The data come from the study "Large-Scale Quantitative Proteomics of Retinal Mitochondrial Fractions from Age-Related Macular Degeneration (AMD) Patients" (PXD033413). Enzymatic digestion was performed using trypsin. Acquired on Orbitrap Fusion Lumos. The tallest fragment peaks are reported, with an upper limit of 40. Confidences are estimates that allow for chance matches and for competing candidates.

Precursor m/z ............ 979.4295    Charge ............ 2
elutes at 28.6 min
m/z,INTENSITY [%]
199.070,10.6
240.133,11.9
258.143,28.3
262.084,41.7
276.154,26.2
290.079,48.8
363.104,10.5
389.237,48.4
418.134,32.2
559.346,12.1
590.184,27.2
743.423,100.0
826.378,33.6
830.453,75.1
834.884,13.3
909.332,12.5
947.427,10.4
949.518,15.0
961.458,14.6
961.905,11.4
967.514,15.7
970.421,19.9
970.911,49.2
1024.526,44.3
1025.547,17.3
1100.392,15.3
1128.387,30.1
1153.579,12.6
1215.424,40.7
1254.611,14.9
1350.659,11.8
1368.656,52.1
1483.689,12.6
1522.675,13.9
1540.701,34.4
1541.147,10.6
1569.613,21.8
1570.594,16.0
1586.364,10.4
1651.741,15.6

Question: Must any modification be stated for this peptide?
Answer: Yes. Modification(s): carbamidomethylation on C1.

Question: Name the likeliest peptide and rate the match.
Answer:
1. C[Carbamidomethyl]EQGDGGTEGHSPSGILEK, 0.99

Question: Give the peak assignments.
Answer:
* 276.15 = y2
* 389.24 = y3
* 559.35 = y5
* 743.42 = y7
* 830.45 = y8
* 967.51 = y9
* 1024.53 = y10
* 1153.58 = y11
* 1254.61 = y12
* 1368.66 = y14
* 1483.69 = y15
* 1540.70 = y16
* 834.88 = y17++
* 290.08 = b2
* 418.13 = b3
* 590.18 = b5
* 1128.39 = b11
* 1215.42 = b12
* 1569.61 = b16
* 258.14 = y2-H2O
* 949.52 = y9-H2O
* 1350.66 = y14-H2O
* 1522.68 = y16-H2O
* 1651.74 = y17-NH3
* 826.38 = y17-NH3++
* 262.08 = a2
* 1100.39 = a11
* 970.42 = parent-H2O++
* 970.91 = parent-NH3++

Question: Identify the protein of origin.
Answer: Band 3 anion transport protein (SLC4A1, P02730), residues 201 to 219.

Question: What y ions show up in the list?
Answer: y2, y3, y5, y7, y8, y9, y10, y11, y12, y14, y15, y16 and y17.

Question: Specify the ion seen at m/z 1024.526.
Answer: The peak at m/z 1024.526 belongs to y10, i.e. the last 10 residues (GHSPSGILEK), charge 1+.